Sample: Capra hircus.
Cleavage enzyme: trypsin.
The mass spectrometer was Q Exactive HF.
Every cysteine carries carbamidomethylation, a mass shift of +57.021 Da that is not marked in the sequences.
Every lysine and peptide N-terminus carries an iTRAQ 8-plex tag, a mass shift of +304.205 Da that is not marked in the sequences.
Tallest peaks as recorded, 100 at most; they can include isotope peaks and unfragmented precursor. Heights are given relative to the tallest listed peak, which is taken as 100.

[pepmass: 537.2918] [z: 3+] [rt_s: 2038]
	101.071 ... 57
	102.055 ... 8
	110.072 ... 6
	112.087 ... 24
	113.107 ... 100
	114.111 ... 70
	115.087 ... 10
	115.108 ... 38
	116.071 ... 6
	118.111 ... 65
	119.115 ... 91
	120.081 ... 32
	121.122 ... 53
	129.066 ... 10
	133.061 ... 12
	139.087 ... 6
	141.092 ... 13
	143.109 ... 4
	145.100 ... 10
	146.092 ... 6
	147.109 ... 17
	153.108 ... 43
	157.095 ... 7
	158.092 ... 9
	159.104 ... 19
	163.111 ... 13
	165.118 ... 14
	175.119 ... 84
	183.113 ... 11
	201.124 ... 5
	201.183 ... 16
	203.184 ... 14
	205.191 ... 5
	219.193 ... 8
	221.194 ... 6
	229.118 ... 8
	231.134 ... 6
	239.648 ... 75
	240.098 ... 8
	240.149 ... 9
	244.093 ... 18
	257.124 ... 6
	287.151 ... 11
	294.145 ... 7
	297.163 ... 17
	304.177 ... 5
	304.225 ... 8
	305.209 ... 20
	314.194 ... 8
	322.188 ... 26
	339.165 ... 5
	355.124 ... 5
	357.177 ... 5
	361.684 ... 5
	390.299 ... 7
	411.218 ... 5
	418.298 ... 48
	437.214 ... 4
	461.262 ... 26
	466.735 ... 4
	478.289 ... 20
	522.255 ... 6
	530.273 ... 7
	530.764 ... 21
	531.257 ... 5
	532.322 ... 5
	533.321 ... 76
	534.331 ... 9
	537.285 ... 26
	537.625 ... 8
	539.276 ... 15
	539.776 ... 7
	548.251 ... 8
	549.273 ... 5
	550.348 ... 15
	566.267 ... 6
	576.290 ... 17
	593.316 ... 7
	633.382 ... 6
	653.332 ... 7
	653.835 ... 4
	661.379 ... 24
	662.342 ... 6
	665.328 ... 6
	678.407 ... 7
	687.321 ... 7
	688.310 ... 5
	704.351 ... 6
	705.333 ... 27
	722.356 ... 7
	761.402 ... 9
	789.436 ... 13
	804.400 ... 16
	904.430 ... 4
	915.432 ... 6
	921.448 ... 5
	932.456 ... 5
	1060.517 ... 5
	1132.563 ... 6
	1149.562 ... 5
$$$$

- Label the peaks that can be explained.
  175.119 is y1 +R, 478.289 is y3 +FR, 239.648 is y3^2, 593.316 is y4 +D, 297.163 is y4^2, 722.356 is y5 +E, 361.684 is y5^2, 411.218 is y6^2 +V, 539.276 is y8^2 +QQ, 418.298 is b1 +L, 533.321 is b2 +D, 661.379 is b3 +Q, 789.436 is b4 +Q, 1132.563 is b7 +VED, 158.092 is y1-17, 314.194 is y2-17, 461.262 is y3-17, 231.134 is y3-17^2, 576.290 is y4-17, 704.351 is y5-18, 705.333 is y5-17, 804.400 is y6-17, 932.456 is y7-17, 466.735 is y7-17^2, 1060.517 is y8-17, 530.273 is y8-18^2, 530.764 is y8-17^2, 390.299 is a1, 633.382 is a3, 201.124 is internal-VE-28, 229.118 is internal-VE, 244.093 is internal-DQ, 257.124 is internal-QQ, 304.177 is internal-FR, 339.165 is internal-QVE-18, 357.177 is internal-QVE, 101.071 is immonium Q, 102.055 is immonium E, 112.087 is immonium R-17, 113.107 is reporter ion, 114.111 is reporter ion, 115.108 is reporter ion, 118.111 is reporter ion, 119.115 is reporter ion, 121.122 is reporter ion, 240.149 is y3^2 13C, 539.776 is y8^2 13C

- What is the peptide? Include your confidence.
  LDQQVEDFRR (confident, 99%)

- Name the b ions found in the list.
  b1, b2, b3, b4 and b7.

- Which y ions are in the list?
  y1, y3, y4, y5, y6 and y8.

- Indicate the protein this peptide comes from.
  Apolipoprotein A-IV (A0A8C2NWY7), residues 425 to 434 (not unique: other genes encoding it, 1).

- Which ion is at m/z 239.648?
  Ion: y3^2. m/z: 239.648. Corresponds to the last 3 residues (FRR), charge 2+.